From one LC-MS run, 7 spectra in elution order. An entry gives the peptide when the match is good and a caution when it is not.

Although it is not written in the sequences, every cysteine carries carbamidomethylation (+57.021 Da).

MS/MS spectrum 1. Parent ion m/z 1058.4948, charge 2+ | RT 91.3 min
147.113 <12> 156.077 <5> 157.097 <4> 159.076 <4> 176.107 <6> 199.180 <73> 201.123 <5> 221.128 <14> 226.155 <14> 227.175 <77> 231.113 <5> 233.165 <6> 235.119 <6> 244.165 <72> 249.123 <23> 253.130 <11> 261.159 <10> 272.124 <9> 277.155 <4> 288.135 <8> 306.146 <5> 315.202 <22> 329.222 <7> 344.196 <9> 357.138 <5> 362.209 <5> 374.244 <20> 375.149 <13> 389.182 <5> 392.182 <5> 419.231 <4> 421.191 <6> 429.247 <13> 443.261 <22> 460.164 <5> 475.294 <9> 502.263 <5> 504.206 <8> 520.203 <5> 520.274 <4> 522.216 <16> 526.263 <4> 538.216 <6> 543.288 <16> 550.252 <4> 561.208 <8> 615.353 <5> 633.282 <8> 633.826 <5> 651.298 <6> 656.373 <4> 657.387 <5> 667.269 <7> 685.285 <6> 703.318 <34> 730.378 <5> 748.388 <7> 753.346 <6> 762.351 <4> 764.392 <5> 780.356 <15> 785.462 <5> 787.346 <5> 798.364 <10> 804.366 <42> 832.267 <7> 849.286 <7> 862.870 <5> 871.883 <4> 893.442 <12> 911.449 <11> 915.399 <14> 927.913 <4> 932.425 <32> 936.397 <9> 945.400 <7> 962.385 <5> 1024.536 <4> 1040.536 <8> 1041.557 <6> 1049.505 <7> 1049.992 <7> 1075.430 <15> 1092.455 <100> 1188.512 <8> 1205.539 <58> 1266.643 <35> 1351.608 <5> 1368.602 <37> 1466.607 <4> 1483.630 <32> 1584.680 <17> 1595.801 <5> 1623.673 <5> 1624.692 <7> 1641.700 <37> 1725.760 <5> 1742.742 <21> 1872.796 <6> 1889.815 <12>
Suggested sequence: IIFTGTDYLCQTCNNAPK [0.99]
Elemental formula: C91H142N24O30S2 | Theoretical neutral mass: 2114.9765 Da | Explained intensity: 74% | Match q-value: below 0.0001 | From protein: LIM zinc-binding domain-containing protein (NEMVEDRAFT_v1g164443, A7RZ98) | Protein's organism: Nematostella vectensis
Assignments:
m/z 147.113: y1
m/z 159.076: internal TG
m/z 199.180: a2
m/z 221.128: internal FT-CO
m/z 226.155: y2-H2O
m/z 227.175: b2
m/z 231.113: internal FT-H2O
m/z 233.165: internal IF-CO
m/z 244.165: y2
m/z 249.123: internal FT
m/z 261.159: internal IF
m/z 277.155: internal YL
m/z 288.135: internal FTG-H2O
m/z 306.146: internal FTG
m/z 315.202: y3
m/z 344.196: internal IFT-H2O
m/z 362.209: internal IFT
m/z 374.244: b3
m/z 375.149: internal TGTD
m/z 392.182: internal DYL
m/z 419.231: internal IFTG
m/z 429.247: y4
m/z 460.164: internal CNNA
m/z 475.294: b4
m/z 526.263: y5-NH3
m/z 538.216: y9-NH3(2+)
m/z 543.288: y5
m/z 615.353: b6-H2O
m/z 703.318: y6
m/z 730.378: b7-H2O
m/z 748.388: b7
m/z 787.346: y7-NH3
m/z 804.366: y7
m/z 862.870: y15-H2O(2+)
m/z 871.883: y15(2+)
m/z 893.442: b8-H2O
m/z 911.449: b8
m/z 915.399: y8-NH3
m/z 932.425: y8
m/z 936.397: y16-H2O(2+)
m/z 1024.536: b9
m/z 1075.430: y9-NH3
m/z 1092.455: y9
m/z 1188.512: y10-NH3
m/z 1205.539: y10
m/z 1368.602: y11
m/z 1466.607: y12-NH3
m/z 1483.630: y12
m/z 1584.680: y13
m/z 1641.700: y14
m/z 1742.742: y15
m/z 1889.815: y16

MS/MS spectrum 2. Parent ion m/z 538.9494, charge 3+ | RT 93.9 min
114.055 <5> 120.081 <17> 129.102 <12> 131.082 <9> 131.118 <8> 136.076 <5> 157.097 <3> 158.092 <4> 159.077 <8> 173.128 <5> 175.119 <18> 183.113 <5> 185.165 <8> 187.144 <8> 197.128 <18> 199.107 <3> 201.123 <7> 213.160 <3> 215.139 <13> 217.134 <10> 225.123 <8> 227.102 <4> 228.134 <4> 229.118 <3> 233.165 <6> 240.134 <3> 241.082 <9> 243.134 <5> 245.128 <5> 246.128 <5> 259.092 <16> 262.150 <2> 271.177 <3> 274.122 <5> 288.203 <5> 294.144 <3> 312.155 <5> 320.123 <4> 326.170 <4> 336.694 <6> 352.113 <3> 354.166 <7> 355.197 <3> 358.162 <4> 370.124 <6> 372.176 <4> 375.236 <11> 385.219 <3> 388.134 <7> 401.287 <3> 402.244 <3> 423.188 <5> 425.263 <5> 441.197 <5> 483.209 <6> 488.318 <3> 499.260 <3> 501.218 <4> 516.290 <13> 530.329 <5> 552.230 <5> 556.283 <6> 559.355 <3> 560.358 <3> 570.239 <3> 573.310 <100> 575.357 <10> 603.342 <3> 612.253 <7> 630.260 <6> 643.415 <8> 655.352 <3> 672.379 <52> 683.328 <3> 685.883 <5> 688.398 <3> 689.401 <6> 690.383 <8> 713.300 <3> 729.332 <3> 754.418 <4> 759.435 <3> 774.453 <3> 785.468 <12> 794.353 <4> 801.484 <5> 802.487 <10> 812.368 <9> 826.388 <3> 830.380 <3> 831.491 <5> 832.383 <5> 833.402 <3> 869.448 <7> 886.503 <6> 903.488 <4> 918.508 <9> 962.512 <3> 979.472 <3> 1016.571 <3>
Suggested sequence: ELEEEVTLVGNNLR [0.99]
Elemental formula: C68H115N19O26 | Theoretical neutral mass: 1613.8261 Da | Explained intensity: 56% | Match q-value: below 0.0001 | From protein: Tropomyosin (NEMVEDRAFT_v1g237239, Q6S5G5) | Protein's organism: Nematostella vectensis
Assignments:
m/z 129.102: internal VG-CO
m/z 157.097: internal VG
m/z 158.092: y1-NH3
m/z 173.128: internal VT-CO
m/z 175.119: y1
m/z 183.113: internal VT-H2O
m/z 185.165: internal LV-CO
m/z 201.123: internal VT
m/z 213.160: internal LV
m/z 215.139: a2
m/z 225.123: b2-H2O
m/z 228.134: internal NL
m/z 229.118: internal EV
m/z 241.082: internal EE-H2O
m/z 243.134: b2
m/z 259.092: internal EE
m/z 271.177: y2-NH3
m/z 288.203: y2
m/z 336.694: y6(2+)
m/z 354.166: b3-H2O
m/z 358.162: internal EEV
m/z 370.124: internal EEE-H2O
m/z 372.176: b3
m/z 385.219: y3-NH3
m/z 388.134: internal EEE
m/z 402.244: y3
m/z 483.209: b4-H2O
m/z 499.260: y4-NH3
m/z 501.218: b4
m/z 516.290: y4
m/z 556.283: y5-NH3
m/z 573.310: y5
m/z 612.253: b5-H2O
m/z 630.260: b5
m/z 655.352: y6-NH3
m/z 672.379: y6
m/z 729.332: b6
m/z 785.468: y7
m/z 812.368: b7-H2O
m/z 830.380: b7
m/z 886.503: y8

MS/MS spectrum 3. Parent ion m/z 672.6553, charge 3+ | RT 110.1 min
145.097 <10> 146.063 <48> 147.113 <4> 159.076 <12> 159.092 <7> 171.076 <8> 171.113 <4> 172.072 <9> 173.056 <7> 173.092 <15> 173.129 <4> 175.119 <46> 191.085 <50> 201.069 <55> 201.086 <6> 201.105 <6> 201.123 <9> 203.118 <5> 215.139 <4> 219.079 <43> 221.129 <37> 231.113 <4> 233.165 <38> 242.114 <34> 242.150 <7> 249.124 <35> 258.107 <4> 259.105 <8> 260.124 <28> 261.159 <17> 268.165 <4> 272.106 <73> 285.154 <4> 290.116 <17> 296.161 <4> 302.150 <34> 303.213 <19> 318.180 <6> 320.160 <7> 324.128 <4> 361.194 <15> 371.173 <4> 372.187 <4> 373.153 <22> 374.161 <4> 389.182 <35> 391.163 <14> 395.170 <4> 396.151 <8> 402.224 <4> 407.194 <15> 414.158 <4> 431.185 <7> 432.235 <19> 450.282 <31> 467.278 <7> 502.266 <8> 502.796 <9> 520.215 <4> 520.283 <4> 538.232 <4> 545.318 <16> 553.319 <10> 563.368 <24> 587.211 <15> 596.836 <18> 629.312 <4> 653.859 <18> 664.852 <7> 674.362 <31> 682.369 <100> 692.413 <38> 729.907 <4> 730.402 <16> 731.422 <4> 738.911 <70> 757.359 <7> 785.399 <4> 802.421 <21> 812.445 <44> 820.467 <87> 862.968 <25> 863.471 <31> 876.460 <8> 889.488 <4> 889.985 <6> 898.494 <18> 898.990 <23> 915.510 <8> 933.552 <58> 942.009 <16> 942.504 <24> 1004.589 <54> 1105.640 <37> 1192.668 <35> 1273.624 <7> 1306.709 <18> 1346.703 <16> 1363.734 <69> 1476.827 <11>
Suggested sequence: EAISNPMNEDLQEIAWR [0.90]
Elemental formula: C86H134N24O30S | Theoretical neutral mass: 2014.9418 Da | Explained intensity: 11% | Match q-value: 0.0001
Assignments:
m/z 159.092: immonium W
m/z 173.092: a2
m/z 175.119: y1
m/z 201.086: b2
m/z 296.161: b3-H2O
m/z 361.194: y2
m/z 432.235: y3
m/z 545.318: y4
m/z 674.362: y5
m/z 785.399: y6-NH3
m/z 802.421: y6
m/z 898.494: y7-NH3
m/z 915.510: y7
m/z 1273.624: y10

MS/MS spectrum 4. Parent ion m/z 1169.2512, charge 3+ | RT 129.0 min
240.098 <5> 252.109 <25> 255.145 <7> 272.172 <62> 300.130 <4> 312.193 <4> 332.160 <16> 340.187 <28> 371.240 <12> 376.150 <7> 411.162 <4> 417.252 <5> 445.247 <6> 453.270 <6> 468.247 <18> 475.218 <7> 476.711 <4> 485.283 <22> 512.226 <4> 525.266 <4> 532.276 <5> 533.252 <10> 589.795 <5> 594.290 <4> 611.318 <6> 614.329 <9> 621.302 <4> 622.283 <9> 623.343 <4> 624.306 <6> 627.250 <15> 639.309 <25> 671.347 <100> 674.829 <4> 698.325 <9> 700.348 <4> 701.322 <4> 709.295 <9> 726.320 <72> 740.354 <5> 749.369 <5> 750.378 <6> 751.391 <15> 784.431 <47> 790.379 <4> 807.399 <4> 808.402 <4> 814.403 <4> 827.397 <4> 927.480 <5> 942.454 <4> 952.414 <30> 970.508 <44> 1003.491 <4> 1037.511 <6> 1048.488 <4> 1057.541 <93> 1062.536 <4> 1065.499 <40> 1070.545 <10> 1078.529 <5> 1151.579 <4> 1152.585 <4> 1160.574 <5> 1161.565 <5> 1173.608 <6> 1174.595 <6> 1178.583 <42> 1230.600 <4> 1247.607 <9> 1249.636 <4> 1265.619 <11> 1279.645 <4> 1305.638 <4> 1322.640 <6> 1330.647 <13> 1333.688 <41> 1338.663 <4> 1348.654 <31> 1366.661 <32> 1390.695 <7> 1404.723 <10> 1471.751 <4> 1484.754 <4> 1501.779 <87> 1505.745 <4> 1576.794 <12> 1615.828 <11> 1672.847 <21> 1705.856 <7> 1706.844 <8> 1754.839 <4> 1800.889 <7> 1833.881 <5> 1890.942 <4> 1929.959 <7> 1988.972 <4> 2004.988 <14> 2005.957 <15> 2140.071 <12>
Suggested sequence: NHPYDVPEIISTPIEQGNPAYLSWIGENVPR [0.99]
Elemental formula: C159H237N41O49 | Theoretical neutral mass: 3504.7314 Da | Explained intensity: 85% | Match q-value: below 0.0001 | From protein: Protein CutA homolog (NEMVEDRAFT_v1g247162, A7SSM1) | Protein's organism: Nematostella vectensis
Assignments:
m/z 252.109: b2
m/z 255.145: y2-NH3
m/z 272.172: y2
m/z 300.130: internal QGN
m/z 312.193: internal TPI
m/z 332.160: internal PAY
m/z 340.187: internal PEI
m/z 371.240: y3
m/z 376.150: internal PYD
m/z 445.247: internal PAYL
m/z 453.270: internal PEII
m/z 468.247: internal PIEQ
m/z 475.218: internal PYDV
m/z 476.711: b8(2+)
m/z 485.283: y4
m/z 512.226: b4
m/z 525.266: internal PIEQG
m/z 532.276: internal PAYLS
m/z 533.252: b9(2+)
m/z 589.795: b10(2+)
m/z 614.329: y5
m/z 624.306: b11-H2O(2+)
m/z 627.250: b5
m/z 639.309: internal PIEQGN
m/z 671.347: y6
m/z 674.829: b12-H2O(2+)
m/z 698.325: a6
m/z 709.295: b6-NH3
m/z 726.320: b6
m/z 751.391: y13(2+)
m/z 784.431: y7
m/z 952.414: b8
m/z 970.508: y8
m/z 1037.511: a9
m/z 1057.541: y9
m/z 1065.499: b9
m/z 1070.545: y19(2+)
m/z 1078.529: b20-NH3(2+)
m/z 1160.574: b10-H2O
m/z 1161.565: b10-NH3
m/z 1178.583: b10
m/z 1247.607: b11-H2O
m/z 1265.619: b11
m/z 1333.688: y11
m/z 1338.663: a12
m/z 1348.654: b12-H2O
m/z 1366.661: b12
m/z 1404.723: y12
m/z 1484.754: y13-NH3
m/z 1501.779: y13
m/z 1576.794: b14
m/z 1615.828: y14
m/z 1672.847: y15
m/z 1705.856: b15
m/z 1800.889: y16
m/z 1833.881: b16
m/z 1890.942: b17
m/z 1929.959: y17
m/z 2004.988: b18
m/z 2140.071: y19

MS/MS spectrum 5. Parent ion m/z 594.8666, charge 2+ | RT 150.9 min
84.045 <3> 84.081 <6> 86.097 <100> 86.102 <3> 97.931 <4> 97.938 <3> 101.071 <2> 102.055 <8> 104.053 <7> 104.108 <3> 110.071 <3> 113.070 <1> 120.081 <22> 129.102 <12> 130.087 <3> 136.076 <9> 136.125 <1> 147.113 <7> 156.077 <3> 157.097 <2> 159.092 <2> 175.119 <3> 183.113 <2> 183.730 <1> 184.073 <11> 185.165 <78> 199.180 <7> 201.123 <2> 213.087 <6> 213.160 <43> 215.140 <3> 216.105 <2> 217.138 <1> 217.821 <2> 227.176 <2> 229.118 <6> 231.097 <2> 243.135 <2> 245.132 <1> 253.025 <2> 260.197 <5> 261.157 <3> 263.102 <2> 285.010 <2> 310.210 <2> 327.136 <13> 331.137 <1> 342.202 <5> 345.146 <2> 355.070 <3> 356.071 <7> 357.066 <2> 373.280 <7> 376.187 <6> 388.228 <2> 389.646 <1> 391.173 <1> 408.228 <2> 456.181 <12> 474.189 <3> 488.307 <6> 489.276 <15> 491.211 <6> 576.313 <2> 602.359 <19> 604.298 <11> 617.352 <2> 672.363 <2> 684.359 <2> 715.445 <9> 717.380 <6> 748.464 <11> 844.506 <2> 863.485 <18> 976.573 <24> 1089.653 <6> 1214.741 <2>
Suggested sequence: VLLDFLDLLK [0.99]
Elemental formula: C58H97N11O15 | Theoretical neutral mass: 1187.7166 Da | Explained intensity: 64% | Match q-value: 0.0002 | From protein: Prolyl 4-hydroxylase alpha subunit domain-containing protein (NEMVEDRAFT_v1g449, A7T0N2) | Protein's organism: Nematostella vectensis
Assignments:
m/z 84.081: immonium K-NH3
m/z 86.097: immonium L/I
m/z 120.081: immonium F
m/z 129.102: y1-H2O
m/z 130.087: y1-NH3
m/z 147.113: y1
m/z 185.165: a2
m/z 199.180: internal LL-CO
m/z 201.123: internal LD-CO
m/z 213.160: b2
m/z 227.176: internal LL
m/z 229.118: internal LD
m/z 260.197: y2
m/z 261.157: internal FL
m/z 263.102: internal DF
m/z 342.202: internal LLD
m/z 373.280: y3
m/z 376.187: internal LDF
m/z 488.307: y4
m/z 491.211: internal DFLD
m/z 748.464: y6
m/z 863.485: y7
m/z 976.573: y8
m/z 1089.653: y9

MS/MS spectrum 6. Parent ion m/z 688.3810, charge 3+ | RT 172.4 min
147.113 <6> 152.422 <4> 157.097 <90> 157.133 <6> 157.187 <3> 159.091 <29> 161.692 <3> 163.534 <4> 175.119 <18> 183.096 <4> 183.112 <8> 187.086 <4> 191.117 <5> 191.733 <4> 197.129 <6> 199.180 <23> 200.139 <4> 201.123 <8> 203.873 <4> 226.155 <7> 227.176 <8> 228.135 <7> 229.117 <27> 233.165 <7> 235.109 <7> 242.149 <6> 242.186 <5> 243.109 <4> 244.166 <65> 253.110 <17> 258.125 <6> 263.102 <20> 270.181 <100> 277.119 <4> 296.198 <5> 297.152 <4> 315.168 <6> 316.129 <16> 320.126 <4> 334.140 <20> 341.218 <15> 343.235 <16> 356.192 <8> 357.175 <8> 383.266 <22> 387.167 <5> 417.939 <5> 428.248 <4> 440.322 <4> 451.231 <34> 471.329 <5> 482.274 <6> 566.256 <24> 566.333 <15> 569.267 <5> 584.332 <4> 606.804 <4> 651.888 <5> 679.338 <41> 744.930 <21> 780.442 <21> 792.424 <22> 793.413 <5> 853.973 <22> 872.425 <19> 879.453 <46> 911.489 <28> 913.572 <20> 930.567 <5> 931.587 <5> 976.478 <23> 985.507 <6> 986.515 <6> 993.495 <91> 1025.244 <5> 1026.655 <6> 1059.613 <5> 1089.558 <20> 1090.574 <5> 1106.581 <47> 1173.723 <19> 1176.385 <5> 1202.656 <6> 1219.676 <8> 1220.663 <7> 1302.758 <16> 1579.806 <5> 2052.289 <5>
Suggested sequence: GAIDFAWEFLTEVLKVPK [0.99]
Elemental formula: C100H151N21O26 | Theoretical neutral mass: 2062.1139 Da | Explained intensity: 25% | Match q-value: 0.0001 | From protein: Alanine--tRNA ligase (NEMVEDRAFT_v1g189992, A7SHU9) | Protein's organism: Nematostella vectensis
Assignments:
m/z 147.113: y1
m/z 159.091: immonium W
m/z 226.155: y2-H2O
m/z 242.149: b3
m/z 244.166: y2
m/z 334.140: internal DFA
m/z 343.235: y3
m/z 357.175: b4
m/z 387.167: internal AWE
m/z 440.322: internal VLKV
m/z 471.329: y4
m/z 651.888: y11(2+)
m/z 744.930: y12(2+)
m/z 780.442: y13(2+)
m/z 853.973: y14(2+)
m/z 911.489: y15(2+)
m/z 913.572: y8
m/z 1026.655: y9
m/z 1173.723: y10
m/z 1302.758: y11

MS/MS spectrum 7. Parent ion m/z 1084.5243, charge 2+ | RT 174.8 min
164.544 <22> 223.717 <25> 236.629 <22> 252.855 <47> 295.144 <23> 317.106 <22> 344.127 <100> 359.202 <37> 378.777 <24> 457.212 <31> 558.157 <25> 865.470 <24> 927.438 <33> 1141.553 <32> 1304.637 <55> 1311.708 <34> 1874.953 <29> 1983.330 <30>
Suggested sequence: FFPMDLLYNTLDAMSYVK [0.60]
Assignments:
m/z 295.144: b2
m/z 1141.553: b9
m/z 1304.637: y11

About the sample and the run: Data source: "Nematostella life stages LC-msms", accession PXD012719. Species: Nematostella vectensis. The digesting enzyme was trypsin. Spectra were acquired by HCD fragmentation; the instrument was Q Exactive.